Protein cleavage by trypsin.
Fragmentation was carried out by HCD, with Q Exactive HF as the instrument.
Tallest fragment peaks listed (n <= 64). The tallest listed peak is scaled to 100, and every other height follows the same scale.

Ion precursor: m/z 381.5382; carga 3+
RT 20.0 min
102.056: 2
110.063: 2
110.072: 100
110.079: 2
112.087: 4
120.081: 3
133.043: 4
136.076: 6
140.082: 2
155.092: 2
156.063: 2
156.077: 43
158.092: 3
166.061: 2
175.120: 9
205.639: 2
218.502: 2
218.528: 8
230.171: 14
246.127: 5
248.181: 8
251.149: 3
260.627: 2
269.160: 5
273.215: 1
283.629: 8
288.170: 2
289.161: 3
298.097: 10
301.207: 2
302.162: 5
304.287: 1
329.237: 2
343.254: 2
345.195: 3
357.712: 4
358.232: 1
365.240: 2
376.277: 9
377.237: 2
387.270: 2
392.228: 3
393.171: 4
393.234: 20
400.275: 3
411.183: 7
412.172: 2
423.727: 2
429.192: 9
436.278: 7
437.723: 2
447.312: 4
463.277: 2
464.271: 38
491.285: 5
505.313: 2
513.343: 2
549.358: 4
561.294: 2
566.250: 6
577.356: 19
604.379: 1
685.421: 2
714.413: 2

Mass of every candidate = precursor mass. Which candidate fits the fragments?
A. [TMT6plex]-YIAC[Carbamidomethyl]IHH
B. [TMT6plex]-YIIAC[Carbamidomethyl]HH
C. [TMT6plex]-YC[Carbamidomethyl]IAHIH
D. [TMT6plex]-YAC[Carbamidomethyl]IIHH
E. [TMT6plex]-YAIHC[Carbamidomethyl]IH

E
Matched b and y ion counts: 5 for A, 2 for B, 4 for C, 3 for D and 11 for E.

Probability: 99%
Explained peaks:
156.077: y1+
269.160: y2+
429.192: y3+
566.250: y4+
283.629: y4++
393.234: b1+
464.271: b2+
577.356: b3+
714.413: b4+
357.712: b4++
437.723: b5++
251.149: y2-H2O+
411.183: y3-H2O+
365.240: a1+
436.278: a2+
549.358: a3+
298.097: internal HC[Carbamidomethyl]
110.072: immonium H
133.043: immonium C(cam)
136.076: immonium Y
230.171: tag ion